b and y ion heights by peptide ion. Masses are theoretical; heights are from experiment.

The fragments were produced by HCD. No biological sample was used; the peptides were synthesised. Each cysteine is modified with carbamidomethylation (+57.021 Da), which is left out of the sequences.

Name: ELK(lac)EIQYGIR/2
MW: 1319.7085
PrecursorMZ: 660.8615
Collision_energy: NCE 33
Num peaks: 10
175.119 100 y1+
243.134 11 b2+
288.203 17 y2+
345.224 16 y3+
443.250 18 b3+
508.288 18 y4+
636.346 31 y5+
749.430 20 y6+
878.473 24 y7+
976.499 8 b7+

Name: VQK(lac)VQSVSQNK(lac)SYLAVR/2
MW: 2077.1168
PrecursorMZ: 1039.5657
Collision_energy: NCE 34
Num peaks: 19
175.119 25 y1+
228.134 20 b2+
274.187 7 y2+
345.224 17 y3+
428.250 100 b3+
458.309 8 y4+
527.319 13 b4+
621.372 6 y5+
708.404 13 y6+
742.409 3 b6+
908.520 8 y7+
1022.563 12 y8+
1150.621 11 y9+
1237.654 89 y10+
1336.722 26 y11+
1423.754 47 y12+
1551.812 62 y13+
1650.881 31 y14+
1850.997 7 y15+

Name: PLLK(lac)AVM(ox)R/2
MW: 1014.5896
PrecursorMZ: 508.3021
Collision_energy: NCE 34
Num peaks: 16
175.119 38 y1+
211.144 100 b2+
322.154 7 y2+
324.228 18 b3+
346.692 5 y5++
403.234 6 y6++
421.223 11 y3+
421.246 1 b7++
459.776 3 y7++
492.260 41 y4+
524.344 11 b4+
595.381 6 b5+
692.376 52 y5+
694.450 2 b6+
805.460 79 y6+
918.544 31 y7+

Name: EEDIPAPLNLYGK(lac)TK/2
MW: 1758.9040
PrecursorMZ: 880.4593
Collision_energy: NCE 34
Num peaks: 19
147.113 7 y1+
248.160 6 y2+
259.092 12 b2+
374.119 54 b3+
448.277 5 y3+
487.203 3 b4+
505.298 25 y4+
553.316 19 y9++
588.835 2 y10++
637.361 6 y11++
668.361 29 y5+
751.417 1 y13++
781.445 16 y6+
895.488 26 y7+
1008.572 8 y8+
1105.625 67 y9+
1176.662 15 y10+
1273.715 100 y11+
1386.799 2 y12+

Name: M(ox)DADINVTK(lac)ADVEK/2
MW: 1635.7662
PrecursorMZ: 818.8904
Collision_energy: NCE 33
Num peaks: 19
147.113 11 y1+
263.070 73 b2+
276.155 16 y2+
334.107 60 b3+
375.224 12 y3+
449.134 100 b4+
490.251 31 y4+
561.288 45 y5+
562.218 12 b5+
676.261 8 b6+
761.404 31 y6+
775.329 9 b7+
862.452 89 y7+
961.520 45 y8+
1075.563 92 y9+
1188.647 27 y10+
1303.674 35 y11+
1374.711 20 y12+
1489.738 4 y13+

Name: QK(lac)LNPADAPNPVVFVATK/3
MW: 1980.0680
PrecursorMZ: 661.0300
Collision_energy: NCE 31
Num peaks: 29
147.113 34 y1+
248.160 18 y2+
319.198 12 y3+
327.184 36 b5++
329.182 19 b2+
362.703 17 b6++
418.266 12 y4+
420.217 37 b7++
430.766 26 y8++
442.266 14 b3+
487.787 3 y9++
536.313 49 y10++
556.309 95 b4+
565.334 30 y5+
571.832 12 y11++
609.809 4 b11++
629.346 18 y12++
664.403 35 y6+
724.399 7 b6+
763.471 12 y7+
770.412 8 y15++
782.412 5 b14++
839.426 33 b7+
860.524 100 y8+
910.463 33 b8+
974.567 16 y9+
1071.620 25 y10+
1121.559 4 b10+
1257.684 2 y12+

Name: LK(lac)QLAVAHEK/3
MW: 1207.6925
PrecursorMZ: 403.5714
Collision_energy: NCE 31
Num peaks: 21
147.113 93 y1+
207.111 15 y3++
221.637 4 b3++
242.629 19 y4++
276.155 29 y2+
292.164 25 y5++
313.697 6 b5++
314.207 49 b2+
327.682 3 y6++
384.224 4 y7++
413.214 49 y3+
442.266 96 b3+
484.251 89 y4+
531.801 2 b9++
548.311 47 y9++
555.350 45 b4+
583.320 100 y5+
626.387 22 b5+
654.357 30 y6+
725.456 4 b6+
767.441 9 y7+

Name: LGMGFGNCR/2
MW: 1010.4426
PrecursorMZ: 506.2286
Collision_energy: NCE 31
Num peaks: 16
171.113 16 b2+
175.119 16 y1+
253.611 1 y4++
302.153 2 b3+
327.145 4 y5++
335.150 3 y2+
355.656 2 y6++
359.175 4 b4+
421.176 7 y7++
449.193 5 y3+
506.243 100 b5+
563.265 1 b6+
653.282 19 y5+
710.304 62 y6+
841.344 18 y7+
898.366 39 y8+

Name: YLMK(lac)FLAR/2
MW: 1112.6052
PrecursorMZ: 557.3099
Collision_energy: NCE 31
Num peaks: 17
175.119 20 y1+
246.156 13 y2+
277.155 35 b2+
353.716 3 y5++
359.240 14 y3+
408.195 2 b3+
419.236 11 y6++
470.254 1 b7++
475.778 3 y7++
506.309 43 y4+
608.311 1 b4+
706.425 48 y5+
755.380 1 b5+
837.465 100 y6+
868.464 1 b6+
939.501 1 b7+
950.549 17 y7+